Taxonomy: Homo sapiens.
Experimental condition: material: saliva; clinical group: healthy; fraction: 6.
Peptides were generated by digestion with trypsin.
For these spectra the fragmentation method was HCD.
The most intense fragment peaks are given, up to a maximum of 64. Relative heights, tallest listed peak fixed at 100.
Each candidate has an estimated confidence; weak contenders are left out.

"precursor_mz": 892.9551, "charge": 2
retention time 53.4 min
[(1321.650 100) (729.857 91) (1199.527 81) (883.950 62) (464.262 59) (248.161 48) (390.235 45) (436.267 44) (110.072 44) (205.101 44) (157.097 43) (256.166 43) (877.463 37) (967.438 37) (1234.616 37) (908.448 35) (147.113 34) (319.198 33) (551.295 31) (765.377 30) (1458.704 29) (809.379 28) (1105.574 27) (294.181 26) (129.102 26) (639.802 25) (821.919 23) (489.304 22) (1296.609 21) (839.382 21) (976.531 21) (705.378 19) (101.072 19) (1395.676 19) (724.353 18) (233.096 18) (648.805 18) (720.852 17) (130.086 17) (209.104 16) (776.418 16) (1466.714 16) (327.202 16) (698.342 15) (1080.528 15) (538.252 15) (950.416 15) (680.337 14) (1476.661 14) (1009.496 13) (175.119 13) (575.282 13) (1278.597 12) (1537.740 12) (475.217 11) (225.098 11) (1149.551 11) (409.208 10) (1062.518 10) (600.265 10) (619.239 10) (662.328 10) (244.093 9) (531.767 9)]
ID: AALAHSEEVTASQ[+0.9840]VAATK (prob. 0.99)
Modified residues: deamidation on Q13 | Molecular formula: C75H125N21O29 | Explained intensity: 76% | Cleavages seen: 15 of 17 | Organism: Homo sapiens | Observed mass: 1783.896 Da
Fragment matches: [(1321.650, "y13+"), (729.857, "y14++"), (883.950, "p-H2O++"), (464.262, "b5+"), (248.161, "y2+"), (390.235, "y4+"), (436.267, "a5+"), (110.072, "H immonium"), (256.166, "b3+"), (877.463, "y9+"), (1234.616, "y12+"), (908.448, "b9+"), (147.113, "y1+"), (319.198, "y3+"), (551.295, "b6+"), (765.377, "y15++"), (1458.704, "y14+"), (809.379, "b8+"), (1105.574, "y11+"), (129.102, "y1-H2O+"), (639.802, "b13-H2O++"), (821.919, "y16++"), (489.304, "y5+"), (1296.609, "b13+"), (976.531, "y10+"), (705.378, "y7+"), (1395.676, "b14+"), (648.805, "b13++"), (720.852, "y14-H2O++"), (130.086, "y1-NH3+"), (209.104, "internal AH"), (776.418, "y8+"), (1466.714, "b15+"), (327.202, "b4+"), (698.342, "b14++"), (1080.528, "b11+"), (680.337, "b7+"), (1009.496, "b10+"), (575.282, "b12-H2O++"), (1278.597, "b13-H2O+"), (1537.740, "b16+"), (225.098, "internal HS"), (1149.551, "b12-H2O+"), (1062.518, "b11-H2O+"), (662.328, "b7-H2O+"), (531.767, "b11-H2O++")]